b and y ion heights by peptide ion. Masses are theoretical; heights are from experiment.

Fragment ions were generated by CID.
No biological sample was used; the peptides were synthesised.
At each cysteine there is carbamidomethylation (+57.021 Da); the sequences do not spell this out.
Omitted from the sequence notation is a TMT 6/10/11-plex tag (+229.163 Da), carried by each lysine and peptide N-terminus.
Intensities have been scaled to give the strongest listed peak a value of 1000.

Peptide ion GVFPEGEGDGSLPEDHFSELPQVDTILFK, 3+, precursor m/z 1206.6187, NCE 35
moz 376.276 | abundance 140 | ann y1; moz 386.260 | abundance 40 | ann b2
moz 483.297 | abundance 20 | ann y6^2; moz 523.344 | abundance 110 | ann y2
moz 533.328 | abundance 120 | ann b3; moz 596.861 | abundance 30 | ann y8^2
moz 630.381 | abundance 30 | ann b4; moz 636.428 | abundance 140 | ann y3
moz 645.387 | abundance 60 | ann y9^2; moz 701.929 | abundance 40 | ann y10^2
moz 749.512 | abundance 90 | ann y4; moz 759.424 | abundance 160 | ann b5
moz 766.450 | abundance 40 | ann y11^2; moz 816.445 | abundance 100 | ann b6
moz 850.560 | abundance 240 | ann y5; moz 883.500 | abundance 100 | ann y13^2
moz 926.931 | abundance 170 | ann b16^2; moz 945.488 | abundance 210 | ann b7
moz 952.030 | abundance 120 | ann y14^2; moz 965.587 | abundance 190 | ann y6
moz 1000.465 | abundance 230 | ann b17^2; moz 1002.509 | abundance 80 | ann b8
moz 1009.543 | abundance 130 | ann y15^2; moz 1043.981 | abundance 150 | ann b18^2
moz 1064.655 | abundance 140 | ann y7; moz 1074.065 | abundance 80 | ann y16^2
moz 1108.503 | abundance 610 | ann b19^2; moz 1117.536 | abundance 540 | ann b9
moz 1122.591 | abundance 190 | ann y17^2; moz 1165.045 | abundance 760 | ann b20^2
moz 1174.558 | abundance 1000 | ann b10; moz 1179.133 | abundance 160 | ann y18^2
moz 1213.571 | abundance 80 | ann b21^2; moz 1222.649 | abundance 50 | ann y19^2
moz 1251.160 | abundance 130 | ann y20^2; moz 1261.590 | abundance 110 | ann b11
moz 1277.600 | abundance 80 | ann b22^2; moz 1289.767 | abundance 890 | ann y9
moz 1308.673 | abundance 50 | ann y21^2; moz 1327.135 | abundance 60 | ann b23^2
moz 1337.184 | abundance 80 | ann y22^2; moz 1374.674 | abundance 250 | ann b12
moz 1384.648 | abundance 160 | ann b24^2; moz 1401.705 | abundance 40 | ann y23^2
moz 1402.851 | abundance 240 | ann y10; moz 1430.216 | abundance 50 | ann y24^2
moz 1435.172 | abundance 50 | ann b25^2; moz 1471.727 | abundance 30 | ann b13
moz 1491.714 | abundance 50 | ann b26^2; moz 1494.737 | abundance 80 | ann y25^2
moz 1531.893 | abundance 80 | ann y11; moz 1548.256 | abundance 10 | ann b27^2
moz 1600.769 | abundance 80 | ann b14; moz 1616.798 | abundance 30 | ann y27^2
moz 1618.925 | abundance 130 | ann y12; moz 1621.790 | abundance 100 | ann b28^2
moz 1666.332 | abundance 60 | ann y28^2; moz 1715.796 | abundance 110 | ann b15
moz 1765.994 | abundance 50 | ann y13; moz 1903.053 | abundance 20 | ann y14

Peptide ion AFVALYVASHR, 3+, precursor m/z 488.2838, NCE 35
moz 175.119 | abundance 50 | ann y1; moz 235.627 | abundance 110 | ann y4^2
moz 285.161 | abundance 110 | ann y5^2; moz 312.178 | abundance 60 | ann y2
moz 366.693 | abundance 320 | ann y6^2; moz 399.210 | abundance 420 | ann y3
moz 423.235 | abundance 80 | ann y7^2; moz 448.276 | abundance 170 | ann b2
moz 458.754 | abundance 40 | ann y8^2; moz 470.247 | abundance 1000 | ann y4
moz 547.344 | abundance 140 | ann b3; moz 569.315 | abundance 700 | ann y5
moz 618.381 | abundance 610 | ann b4; moz 644.866 | abundance 40 | ann b10^2
moz 731.465 | abundance 960 | ann b5; moz 732.379 | abundance 810 | ann y6
moz 845.463 | abundance 40 | ann y7; moz 894.529 | abundance 310 | ann b6
moz 993.597 | abundance 20 | ann b7

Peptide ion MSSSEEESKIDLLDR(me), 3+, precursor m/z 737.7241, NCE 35
moz 361.211 | abundance 50 | ann b1; moz 417.246 | abundance 10 | ann y3
moz 448.243 | abundance 40 | ann b2; moz 530.330 | abundance 390 | ann y4
moz 535.275 | abundance 50 | ann b3; moz 601.869 | abundance 190 | ann y8^2
moz 622.307 | abundance 10 | ann b4; moz 645.357 | abundance 70 | ann y5
moz 666.390 | abundance 90 | ann y9^2; moz 727.366 | abundance 100 | ann b9^2
moz 730.912 | abundance 20 | ann y10^2; moz 751.349 | abundance 70 | ann b5
moz 758.441 | abundance 40 | ann y6; moz 783.908 | abundance 100 | ann b10^2
moz 838.949 | abundance 10 | ann y12^2; moz 841.421 | abundance 1000 | ann b11^2
moz 880.392 | abundance 70 | ann b6; moz 882.465 | abundance 20 | ann y13^2
moz 897.963 | abundance 160 | ann b12^2; moz 925.981 | abundance 150 | ann y14^2
moz 954.505 | abundance 80 | ann b13^2; moz 1009.435 | abundance 100 | ann b7
moz 1012.019 | abundance 630 | ann b14^2; moz 1096.467 | abundance 20 | ann b8

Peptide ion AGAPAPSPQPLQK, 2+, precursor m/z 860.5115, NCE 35
moz 301.207 | abundance 60 | ann b1; moz 358.229 | abundance 230 | ann b2
moz 376.276 | abundance 110 | ann y1; moz 429.266 | abundance 560 | ann b3
moz 470.295 | abundance 60 | ann y6^2; moz 504.334 | abundance 100 | ann y2
moz 526.319 | abundance 80 | ann b4; moz 562.337 | abundance 110 | ann y8^2
moz 597.356 | abundance 560 | ann b5; moz 597.856 | abundance 20 | ann y9^2
moz 617.418 | abundance 20 | ann y3; moz 646.382 | abundance 160 | ann y10^2
moz 681.901 | abundance 50 | ann y11^2; moz 710.411 | abundance 30 | ann y12^2
moz 714.471 | abundance 590 | ann y4; moz 781.441 | abundance 270 | ann b7
moz 842.530 | abundance 20 | ann y5; moz 939.582 | abundance 380 | ann y6
moz 1006.552 | abundance 330 | ann b9; moz 1026.615 | abundance 50 | ann y7
moz 1123.667 | abundance 880 | ann y8; moz 1194.704 | abundance 60 | ann y9
moz 1216.689 | abundance 100 | ann b11; moz 1291.757 | abundance 1000 | ann y10
moz 1344.747 | abundance 150 | ann b12; moz 1362.794 | abundance 60 | ann y11
moz 1419.816 | abundance 100 | ann y12

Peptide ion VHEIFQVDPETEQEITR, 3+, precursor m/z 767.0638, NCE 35
moz 276.167 | abundance 70 | ann y2; moz 298.174 | abundance 40 | ann b3^2
moz 329.239 | abundance 10 | ann b1; moz 354.716 | abundance 100 | ann b4^2
moz 389.251 | abundance 40 | ann y3; moz 428.250 | abundance 120 | ann b5^2
moz 466.298 | abundance 40 | ann b2; moz 492.279 | abundance 670 | ann b6^2
moz 518.293 | abundance 50 | ann y4; moz 541.813 | abundance 350 | ann b7^2
moz 551.772 | abundance 480 | ann y9^2; moz 595.340 | abundance 80 | ann b3
moz 599.327 | abundance 1000 | ann b8^2; moz 609.286 | abundance 70 | ann y10^2
moz 646.352 | abundance 80 | ann y5; moz 647.853 | abundance 50 | ann b9^2
moz 658.820 | abundance 30 | ann y11^2; moz 708.424 | abundance 240 | ann b4
moz 712.375 | abundance 110 | ann b10^2; moz 722.849 | abundance 50 | ann y12^2
moz 775.394 | abundance 60 | ann y6; moz 796.384 | abundance 60 | ann y13^2
moz 827.420 | abundance 80 | ann b12^2; moz 855.493 | abundance 150 | ann b5
moz 876.442 | abundance 120 | ann y7; moz 891.449 | abundance 60 | ann b13^2
moz 955.970 | abundance 80 | ann b14^2; moz 983.551 | abundance 70 | ann b6
moz 1005.485 | abundance 50 | ann y8; moz 1012.512 | abundance 120 | ann b15^2
moz 1063.036 | abundance 60 | ann b16^2; moz 1082.620 | abundance 90 | ann b7
moz 1102.537 | abundance 710 | ann y9; moz 1197.646 | abundance 250 | ann b8
moz 1217.564 | abundance 370 | ann y10; moz 1316.633 | abundance 120 | ann y11

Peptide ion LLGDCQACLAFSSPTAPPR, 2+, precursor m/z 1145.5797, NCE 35
moz 343.254 | abundance 170 | ann b1; moz 369.224 | abundance 130 | ann y3
moz 440.262 | abundance 90 | ann y4; moz 456.338 | abundance 210 | ann b2
moz 513.360 | abundance 100 | ann b3; moz 541.309 | abundance 20 | ann y5
moz 628.387 | abundance 1000 | ann b4; moz 638.362 | abundance 240 | ann y6
moz 725.394 | abundance 180 | ann y7; moz 788.417 | abundance 200 | ann b5
moz 812.426 | abundance 470 | ann y8; moz 889.403 | abundance 30 | ann y16^2
moz 916.476 | abundance 340 | ann b6; moz 917.914 | abundance 120 | ann y17^2
moz 959.495 | abundance 480 | ann y9; moz 974.456 | abundance 30 | ann y18^2
moz 987.513 | abundance 280 | ann b7; moz 1030.532 | abundance 460 | ann y10
moz 1147.544 | abundance 80 | ann b8; moz 1260.628 | abundance 300 | ann b9
moz 1303.646 | abundance 350 | ann y12; moz 1331.665 | abundance 390 | ann b10
moz 1374.683 | abundance 300 | ann y13; moz 1478.733 | abundance 260 | ann b11
moz 1502.742 | abundance 110 | ann y14; moz 1565.765 | abundance 130 | ann b12
moz 1652.797 | abundance 140 | ann b13; moz 1662.773 | abundance 770 | ann y15
moz 1777.800 | abundance 60 | ann y16; moz 1834.821 | abundance 360 | ann y17
moz 1850.898 | abundance 30 | ann b15; moz 1921.935 | abundance 200 | ann b16
moz 1947.905 | abundance 280 | ann y18

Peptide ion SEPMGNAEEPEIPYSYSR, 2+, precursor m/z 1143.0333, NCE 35
moz 425.214 | abundance 20 | ann y3; moz 446.245 | abundance 290 | ann b2
moz 512.246 | abundance 40 | ann y4; moz 543.298 | abundance 30 | ann b3
moz 674.338 | abundance 70 | ann b4; moz 675.310 | abundance 50 | ann y5
moz 731.360 | abundance 50 | ann b5; moz 772.362 | abundance 740 | ann y6
moz 845.402 | abundance 170 | ann b6; moz 885.446 | abundance 340 | ann y7
moz 916.440 | abundance 130 | ann b7; moz 920.415 | abundance 10 | ann y16^2
moz 1014.489 | abundance 40 | ann y8; moz 1045.482 | abundance 330 | ann b8
moz 1111.542 | abundance 1000 | ann y9; moz 1174.525 | abundance 690 | ann b9
moz 1240.584 | abundance 200 | ann y10; moz 1271.578 | abundance 20 | ann b10
moz 1369.627 | abundance 90 | ann y11; moz 1400.620 | abundance 280 | ann b11
moz 1440.664 | abundance 110 | ann y12; moz 1513.704 | abundance 360 | ann b12
moz 1554.707 | abundance 30 | ann y13; moz 1611.729 | abundance 80 | ann y14
moz 1742.769 | abundance 10 | ann y15; moz 1773.820 | abundance 20 | ann b14
moz 1839.822 | abundance 290 | ann y16; moz 1968.864 | abundance 20 | ann y17